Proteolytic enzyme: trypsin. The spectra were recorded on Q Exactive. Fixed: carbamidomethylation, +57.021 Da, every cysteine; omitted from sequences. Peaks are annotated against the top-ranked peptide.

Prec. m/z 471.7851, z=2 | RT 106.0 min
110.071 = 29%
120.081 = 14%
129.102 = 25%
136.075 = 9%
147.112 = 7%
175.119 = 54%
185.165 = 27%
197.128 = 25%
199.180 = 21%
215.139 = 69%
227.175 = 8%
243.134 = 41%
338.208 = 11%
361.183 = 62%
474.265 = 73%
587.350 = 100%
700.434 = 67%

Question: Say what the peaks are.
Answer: 175.119 [y1+], 199.180 [LI-CO internal], 215.139 [a2+], 227.175 [LI internal], 243.134 [b2+], 338.208 [b3-H2O+], 361.183 [y3+], 474.265 [y4+], 587.350 [y5+], 700.434 [y6+]

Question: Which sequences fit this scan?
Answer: ELILLGER (99%)

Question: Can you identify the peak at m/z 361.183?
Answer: m/z 361.183 = y3+; the last 3 residues (GER), charge 1+.

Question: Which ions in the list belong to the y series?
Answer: y1, y3, y4, y5 and y6.

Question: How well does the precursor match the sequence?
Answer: Since the calculated m/z is 471.7846, the error works out to +1.1 ppm.